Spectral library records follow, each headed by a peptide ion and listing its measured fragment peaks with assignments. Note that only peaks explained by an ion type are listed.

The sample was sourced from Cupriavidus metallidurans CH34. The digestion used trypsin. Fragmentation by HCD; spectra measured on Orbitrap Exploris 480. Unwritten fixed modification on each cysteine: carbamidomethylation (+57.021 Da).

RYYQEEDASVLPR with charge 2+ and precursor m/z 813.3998
    157.108 0.166 "y1-H2O"
    175.119 0.282 "y1"
    255.145 0.399 "y2-NH3"
    272.171 0.206 "y2"
    320.177 0.060 "b2"
    368.228 0.060 "y3-NH3"
    642.391 0.676 "y6"
    804.390 0.084 "precursor-H2O^2+"
    804.888 1.000 "precursor-NH3^2+"
    869.378 0.078 "b6"
    967.375 0.148 "b7-NH3"
    984.406 0.534 "b7"
    1015.510 0.068 "y9"
    1124.465 0.109 "b9-H2O"
    1142.469 0.095 "b9"
    1213.547 0.119 "a10"
    1241.551 0.227 "b10"
    1306.613 0.076 "y11"
    1326.628 0.136 "a11"
    1354.626 0.239 "b11"
    1469.694 0.219 "y12"
Reliability: 0.99